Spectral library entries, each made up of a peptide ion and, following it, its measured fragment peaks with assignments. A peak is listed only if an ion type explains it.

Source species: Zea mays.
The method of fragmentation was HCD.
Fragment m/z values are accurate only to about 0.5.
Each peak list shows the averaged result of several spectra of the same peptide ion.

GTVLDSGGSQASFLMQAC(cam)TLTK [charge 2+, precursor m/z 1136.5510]
129.16/50 y1-H2O,
147.13/32 y1,
159.17/53 b2,
240.20/88 b3-H2O,
486.36/43 b5,
555.33/35 b6-H2O,
612.34/39 b7-H2O,
622.32/74 y5,
693.42/95 y6,
694.42/43 y6 iso1,
821.59/59 y7,
952.57/99 y8,
956.49/36 b11-NH3,
1065.60/81 y9,
1066.61/33 y9 iso1,
1127.69/43 prec-H2O++,
1212.65/100 y10,
1213.69/45 y10 iso1,
1299.71/93 y11,
1300.64/41 y11 iso1,
1352.77/33 y12-H2O,
1370.80/72 y12,
1371.84/41 y12 iso1,
1699.93/34 y16
Confidence: high, 99%

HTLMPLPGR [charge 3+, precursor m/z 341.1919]
221.09/7 b2-H2O,
232.13/16 y2,
239.13/68 b2,
312.20/20 y3-NH3,
329.22/100 y3,
352.18/53 b3,
442.31/4 y4,
483.27/47 b4
Confidence: high, 99%